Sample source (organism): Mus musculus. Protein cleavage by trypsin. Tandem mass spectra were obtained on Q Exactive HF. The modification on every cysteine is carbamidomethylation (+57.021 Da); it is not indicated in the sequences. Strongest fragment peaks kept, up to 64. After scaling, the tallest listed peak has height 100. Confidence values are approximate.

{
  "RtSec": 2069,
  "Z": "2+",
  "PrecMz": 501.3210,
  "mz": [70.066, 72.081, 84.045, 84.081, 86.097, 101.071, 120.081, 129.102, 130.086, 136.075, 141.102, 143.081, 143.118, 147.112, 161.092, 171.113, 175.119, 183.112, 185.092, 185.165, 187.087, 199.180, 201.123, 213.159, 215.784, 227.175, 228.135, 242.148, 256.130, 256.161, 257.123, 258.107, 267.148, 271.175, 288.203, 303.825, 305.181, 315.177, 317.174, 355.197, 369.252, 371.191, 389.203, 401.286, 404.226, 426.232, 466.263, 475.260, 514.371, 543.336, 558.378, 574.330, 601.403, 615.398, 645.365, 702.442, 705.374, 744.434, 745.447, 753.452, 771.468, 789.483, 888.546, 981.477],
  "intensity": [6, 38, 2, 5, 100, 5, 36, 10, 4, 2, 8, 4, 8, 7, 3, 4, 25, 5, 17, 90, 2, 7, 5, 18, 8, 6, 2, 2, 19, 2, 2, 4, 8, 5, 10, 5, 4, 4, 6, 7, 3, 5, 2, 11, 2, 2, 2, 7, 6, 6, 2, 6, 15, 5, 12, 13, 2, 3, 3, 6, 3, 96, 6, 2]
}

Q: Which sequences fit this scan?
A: LVSTSIIIR
Reliability: 99%
Not ruled out: nothing close

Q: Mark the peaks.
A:
| m/z | ion |
|---|---|
| 175.12 | y1 +R |
| 288.20 | y2 +I |
| 401.29 | y3 +I |
| 514.37 | y4 +I |
| 601.40 | y5 +S |
| 789.48 | y7 +ST |
| 888.55 | y8 +V |
| 213.16 | b2 +LV |
| 271.18 | y2-NH3 |
| 771.47 | y7-H2O |
| 185.17 | a2 |
| 183.11 | int. SI-H2O |
| 199.18 | int. II-CO |
| 201.12 | int. SI |
| 227.18 | int. II |
| 389.20 | int. STSI |
| 72.08 | immonium V |
| 86.10 | immonium L/I |

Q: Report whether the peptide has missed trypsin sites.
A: No missed cleavages.

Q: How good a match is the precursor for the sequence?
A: Calculation gives m/z 501.3213, hence an error of -0.6 ppm.